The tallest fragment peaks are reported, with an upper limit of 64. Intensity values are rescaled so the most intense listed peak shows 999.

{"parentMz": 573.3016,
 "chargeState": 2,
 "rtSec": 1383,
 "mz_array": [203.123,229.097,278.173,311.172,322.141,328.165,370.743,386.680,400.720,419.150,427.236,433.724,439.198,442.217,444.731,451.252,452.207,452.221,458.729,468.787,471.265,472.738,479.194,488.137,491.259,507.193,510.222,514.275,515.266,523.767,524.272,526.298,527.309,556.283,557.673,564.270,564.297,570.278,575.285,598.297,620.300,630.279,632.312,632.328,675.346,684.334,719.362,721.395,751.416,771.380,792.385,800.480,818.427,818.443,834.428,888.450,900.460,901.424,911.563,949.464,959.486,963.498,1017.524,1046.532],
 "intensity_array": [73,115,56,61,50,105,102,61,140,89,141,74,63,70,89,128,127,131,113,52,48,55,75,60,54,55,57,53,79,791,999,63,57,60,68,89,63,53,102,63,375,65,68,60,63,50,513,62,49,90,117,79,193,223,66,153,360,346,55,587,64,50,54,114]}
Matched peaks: y4 at 491.259, y5 +E at 620.300, y6 +V at 719.362, y7 +V at 818.443, y8 +M at 949.464, y9 +P at 1046.532, y9^2+ at 523.767, b3 +VPM at 328.165, b4 +V at 427.236, b5 +V at 526.298, y7-H2O^2+ at 400.720, parent-H2O^2+ at 564.297, internal PMVVEQ at 684.334, y9^2+ isotope at 524.272
Potential peptides:
* VPMVVEQTSR [near certain, 99%]
Mods: none | Share of listed intensity explained: 49% | Cleavages seen: 6 of 9 | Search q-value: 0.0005 | From protein: ATP-dependent Clp protease proteolytic subunit (clpP, B8GX16) | Species: Caulobacter vibrioides | Termini: one end was not made by the enzyme | Residues the ladder does not order: Q7-R10

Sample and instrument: Species sampled: Caulobacter vibrioides NA1000. The sample: strain: NA1000; medium: PYE. Digested with trypsin. Instrument of acquisition: timsTOF Pro.